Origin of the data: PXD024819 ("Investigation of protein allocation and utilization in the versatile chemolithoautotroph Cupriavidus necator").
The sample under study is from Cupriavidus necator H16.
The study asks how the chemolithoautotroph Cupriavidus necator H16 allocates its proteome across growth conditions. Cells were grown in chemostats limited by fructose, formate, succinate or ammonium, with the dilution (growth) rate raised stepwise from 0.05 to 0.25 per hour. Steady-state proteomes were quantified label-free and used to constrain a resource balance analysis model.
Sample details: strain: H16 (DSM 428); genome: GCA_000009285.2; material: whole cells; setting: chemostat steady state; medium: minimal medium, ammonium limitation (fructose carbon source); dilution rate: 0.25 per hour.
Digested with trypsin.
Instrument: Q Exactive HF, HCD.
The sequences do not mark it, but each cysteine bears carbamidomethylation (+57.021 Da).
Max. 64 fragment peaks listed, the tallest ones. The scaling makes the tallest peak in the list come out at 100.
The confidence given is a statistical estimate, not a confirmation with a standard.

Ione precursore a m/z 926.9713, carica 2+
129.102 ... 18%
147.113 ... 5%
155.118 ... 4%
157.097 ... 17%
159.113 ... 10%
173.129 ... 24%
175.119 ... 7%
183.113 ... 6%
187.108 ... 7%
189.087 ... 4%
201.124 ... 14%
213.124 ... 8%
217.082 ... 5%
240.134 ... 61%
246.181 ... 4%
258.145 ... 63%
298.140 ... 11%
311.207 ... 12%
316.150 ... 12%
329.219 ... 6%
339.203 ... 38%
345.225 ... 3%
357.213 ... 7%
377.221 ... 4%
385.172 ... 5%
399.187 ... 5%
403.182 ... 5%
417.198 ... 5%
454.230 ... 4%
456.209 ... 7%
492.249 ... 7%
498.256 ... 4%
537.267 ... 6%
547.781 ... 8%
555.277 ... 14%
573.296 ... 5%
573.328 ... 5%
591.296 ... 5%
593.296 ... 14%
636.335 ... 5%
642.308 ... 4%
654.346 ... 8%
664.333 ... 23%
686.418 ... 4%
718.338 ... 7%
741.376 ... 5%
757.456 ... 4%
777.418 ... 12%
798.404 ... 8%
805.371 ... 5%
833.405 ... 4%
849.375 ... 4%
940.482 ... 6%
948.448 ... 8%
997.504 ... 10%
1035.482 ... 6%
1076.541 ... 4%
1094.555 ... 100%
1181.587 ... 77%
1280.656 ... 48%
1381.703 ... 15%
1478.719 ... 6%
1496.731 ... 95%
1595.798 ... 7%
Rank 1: GVTVN[Deamidated]TVSPGYIATDMVK, probability 99%
Theoretical neutral mass: 1851.9288 Da
Bond coverage: 16 of 17
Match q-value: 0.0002
Protein's organism: Cupriavidus necator
Neutral mass: 1851.928 Da
Stretches of unproven order: G1-V2
Ions assigned:
y1	147.11
y2	246.18
y3	377.22
y4	492.25
y5	593.30
y6	664.33
y7	777.42
y8	940.48
y9	997.50
y10	1094.56
y10^2+	547.78
y11	1181.59
y11^2+	591.30
y12	1280.66
y13	1381.70
y14	1496.73
y15	1595.80
y15^2+	798.40
b2	157.10
b3	258.15
b4	357.21
y14-18	1478.72
b3-18	240.13
b4-18	339.20
b5-18	454.23
b6-18	555.28
b7-18	654.35
b8-18	741.38
a2	129.10
a4	329.22
int VS-28	159.11
int VT-28	173.13
int VT-18	183.11
int VS	187.11
int N[Deamidated]T-28	189.09
int VT	201.12
int N[Deamidated]T	217.08
int TVN[Deamidated]-18	298.14
int TVN[Deamidated]	316.15
int N[Deamidated]TVS	403.18
int TVN[Deamidated]T	417.20